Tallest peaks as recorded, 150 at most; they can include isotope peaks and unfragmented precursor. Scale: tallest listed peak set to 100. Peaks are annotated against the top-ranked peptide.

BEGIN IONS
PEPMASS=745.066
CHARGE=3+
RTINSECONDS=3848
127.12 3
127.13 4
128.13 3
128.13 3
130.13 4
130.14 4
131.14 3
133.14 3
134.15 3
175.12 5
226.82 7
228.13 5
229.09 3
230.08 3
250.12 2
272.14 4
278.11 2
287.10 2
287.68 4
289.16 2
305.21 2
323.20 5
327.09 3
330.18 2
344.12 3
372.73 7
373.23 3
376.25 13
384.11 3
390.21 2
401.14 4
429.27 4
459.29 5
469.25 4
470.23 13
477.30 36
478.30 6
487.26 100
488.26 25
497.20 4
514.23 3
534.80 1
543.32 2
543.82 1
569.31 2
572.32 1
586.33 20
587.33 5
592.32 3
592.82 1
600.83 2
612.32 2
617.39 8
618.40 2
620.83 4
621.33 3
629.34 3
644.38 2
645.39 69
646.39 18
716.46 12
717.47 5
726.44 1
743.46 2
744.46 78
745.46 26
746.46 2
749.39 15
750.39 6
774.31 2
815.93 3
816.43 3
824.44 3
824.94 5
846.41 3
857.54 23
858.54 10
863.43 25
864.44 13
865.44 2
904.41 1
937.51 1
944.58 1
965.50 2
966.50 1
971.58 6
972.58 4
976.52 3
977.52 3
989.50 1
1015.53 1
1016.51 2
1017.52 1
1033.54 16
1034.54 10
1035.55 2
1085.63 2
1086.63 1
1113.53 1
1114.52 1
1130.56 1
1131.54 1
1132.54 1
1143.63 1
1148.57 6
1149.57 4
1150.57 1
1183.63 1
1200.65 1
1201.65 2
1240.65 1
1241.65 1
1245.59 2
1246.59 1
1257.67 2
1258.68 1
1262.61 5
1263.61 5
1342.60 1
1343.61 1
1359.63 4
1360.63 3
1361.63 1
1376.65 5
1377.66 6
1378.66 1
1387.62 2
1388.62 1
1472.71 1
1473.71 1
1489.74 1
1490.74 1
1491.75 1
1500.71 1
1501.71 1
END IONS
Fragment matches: 127.12 (tag reporter), 127.13 (tag reporter), 128.13 (tag reporter), 128.13 (tag reporter), 130.13 (tag reporter), 130.14 (tag reporter), 131.14 (tag reporter), 133.14 (tag reporter), 134.15 (tag reporter), 175.12 (y1), 228.13 (int IN), 229.09 (int NN), 230.08 (int ND), 250.12 (int NY-CO), 272.14 (y2-NH3), 278.11 (int NY), 287.10 (int NDG), 289.16 (y2), 305.21 (intact tag), 344.12 (int NND), 376.25 (b1), 390.21 (y3), 401.14 (int NNDG), 459.29 (b2-H2O), 469.25 (y4-H2O), 470.23 (y4-NH3), 477.30 (b2), 478.30 (b2 M+1), 487.26 (y4), 488.26 (y4 M+1), 569.31 (y5-NH3), 586.33 (y5), 587.33 (y5 M+1), 617.39 (a4), 618.40 (a4 M+1), 645.39 (b4), 646.39 (b4 M+1), 726.44 (b5-H2O), 749.39 (y6), 750.39 (y6 M+1), 846.41 (y7-NH3), 857.54 (b6), 858.54 (b6 M+1), 863.43 (y7), 864.44 (y7 M+1), 865.44 (y7 M+2), 971.58 (b7), 972.58 (b7 M+1), 976.52 (y8), 977.52 (y8 M+1), 1015.53 (y9-H2O), 1016.51 (y9-NH3), 1017.52 (y9-NH3 M+1), 1033.54 (y9), 1034.54 (y9 M+1), 1035.55 (y9 M+2), 1085.63 (b8), 1086.63 (b8 M+1), 1130.56 (y10-H2O), 1131.54 (y10-NH3), 1132.54 (y10-NH3 M+1), 1148.57 (y10), 1149.57 (y10 M+1), 1150.57 (y10 M+2), 1183.63 (b9-NH3), 1200.65 (b9), 1201.65 (b9 M+1), 1240.65 (b10-NH3), 1241.65 (b10-NH3 M+1), 1245.59 (y11-NH3), 1246.59 (y11-NH3 M+1), 1257.67 (b10), 1258.68 (b10 M+1), 1262.61 (y11), 1263.61 (y11 M+1), 1359.63 (y12-NH3), 1360.63 (y12-NH3 M+1), 1361.63 (y12-NH3 M+2), 1376.65 (y12), 1377.66 (y12 M+1), 1378.66 (y12 M+2), 1472.71 (y13-NH3), 1473.71 (y13-NH3 M+1), 1489.74 (y13)
Candidate peptides:
- [TMTpro]-ATPAVINNDGLNYVPTNR | confident, 99%
Formula: C91[13C]7H158N26[15N]2O31
Monoisotopic mass: 2232.1823 Da
Intensity explained: 73%
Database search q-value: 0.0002
Measured neutral mass: 2232.176 Da
Order not fixed by the main ion series: P3-A4

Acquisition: Peptides were produced with trypsin as the protease. These spectra were measured on Orbitrap Fusion Lumos.